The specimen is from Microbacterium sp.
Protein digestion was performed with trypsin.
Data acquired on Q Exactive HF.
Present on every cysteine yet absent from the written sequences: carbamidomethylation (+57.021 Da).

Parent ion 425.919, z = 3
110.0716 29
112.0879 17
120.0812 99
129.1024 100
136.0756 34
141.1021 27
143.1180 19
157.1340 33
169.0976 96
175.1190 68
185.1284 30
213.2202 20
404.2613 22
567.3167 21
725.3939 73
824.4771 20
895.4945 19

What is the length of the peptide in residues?
The peptide is 12 residues long.

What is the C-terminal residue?
That is arginine (R).

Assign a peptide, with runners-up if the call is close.
VPAIAVSAYTKR (confidence 99%)

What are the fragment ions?
immonium R-NH3 112.09
immonium Y 136.08
y1 175.12
y3 404.26
y4 567.32
y6 725.39
y7 824.48
y8 895.49

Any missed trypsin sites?
1 skipped, after K11.

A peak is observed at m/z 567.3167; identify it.
Identity of m/z 567.3167: y4 - the last 4 residues (YTKR), charge 1+.